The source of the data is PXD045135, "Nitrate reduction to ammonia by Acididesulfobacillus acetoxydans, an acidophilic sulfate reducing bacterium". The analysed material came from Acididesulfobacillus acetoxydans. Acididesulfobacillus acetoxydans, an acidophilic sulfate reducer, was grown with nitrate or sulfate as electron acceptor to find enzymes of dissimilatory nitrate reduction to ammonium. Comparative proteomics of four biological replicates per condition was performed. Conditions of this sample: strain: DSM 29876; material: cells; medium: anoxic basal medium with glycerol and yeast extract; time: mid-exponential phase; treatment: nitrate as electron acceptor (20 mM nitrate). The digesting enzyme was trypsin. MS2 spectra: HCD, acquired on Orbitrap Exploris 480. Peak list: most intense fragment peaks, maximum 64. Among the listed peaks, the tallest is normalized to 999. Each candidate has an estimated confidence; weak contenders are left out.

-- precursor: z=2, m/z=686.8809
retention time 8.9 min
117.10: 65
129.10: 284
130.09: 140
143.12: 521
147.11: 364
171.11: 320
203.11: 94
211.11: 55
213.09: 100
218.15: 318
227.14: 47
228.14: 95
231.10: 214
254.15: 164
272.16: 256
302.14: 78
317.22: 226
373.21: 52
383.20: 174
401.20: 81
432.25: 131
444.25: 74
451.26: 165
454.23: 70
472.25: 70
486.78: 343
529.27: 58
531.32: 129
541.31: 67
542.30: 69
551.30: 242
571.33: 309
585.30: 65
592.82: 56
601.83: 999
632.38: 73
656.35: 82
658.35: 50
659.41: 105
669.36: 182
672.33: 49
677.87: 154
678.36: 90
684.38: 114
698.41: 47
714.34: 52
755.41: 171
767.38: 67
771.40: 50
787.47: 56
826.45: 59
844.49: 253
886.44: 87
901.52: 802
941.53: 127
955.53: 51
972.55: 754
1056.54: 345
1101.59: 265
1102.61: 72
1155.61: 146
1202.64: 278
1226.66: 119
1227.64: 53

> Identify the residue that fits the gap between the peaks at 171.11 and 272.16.
Difference 101.05, in line with threonine (T) (residue mass 101.05).

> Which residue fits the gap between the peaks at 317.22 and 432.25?
The gap comes to 115.03. The residue that fits is aspartate (D), residue mass 115.03.

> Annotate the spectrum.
{"y12++": 601.83, "y9": 901.52, "y10": 972.55, "a2": 143.12, "y1": 147.11, "b11": 1056.54, "y10++": 486.78, "b2": 171.11, "y2": 218.15, "y1-H2O": 129.10, "y12": 1202.64, "y11": 1101.59, "b3": 272.16, "y8": 844.49, "y11++": 551.30, "y3": 317.22, "internal-TE": 231.10, "b4-H2O": 383.20, "y9++": 451.26, "b3-H2O": 254.15, "precursor-H2O++": 677.87, "b12": 1155.61, "y1-NH3": 130.09, "y4": 432.25, "y5": 531.32, "b13": 1226.66, "y6": 659.41, "internal-TE-H2O": 213.09, "internal-TE-CO": 203.11, "precursor-NH3++": 678.36, "b4": 401.20, "internal-TEA": 302.14, "a5": 444.25, "b5-H2O": 454.23, "b5": 472.25, "y11-H2O++": 542.30, "b6": 529.27, "y12-H2O++": 592.82, "y7": 787.47, "a4": 373.21, "b8": 714.34, "y10-NH3": 955.53}

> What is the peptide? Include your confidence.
{"GITEAGGQKVDVAK": "99%"}

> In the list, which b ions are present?
b2, b3, b4, b5, b6, b8, b11, b12 and b13.

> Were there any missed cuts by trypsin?
The peptide has 1, after K9.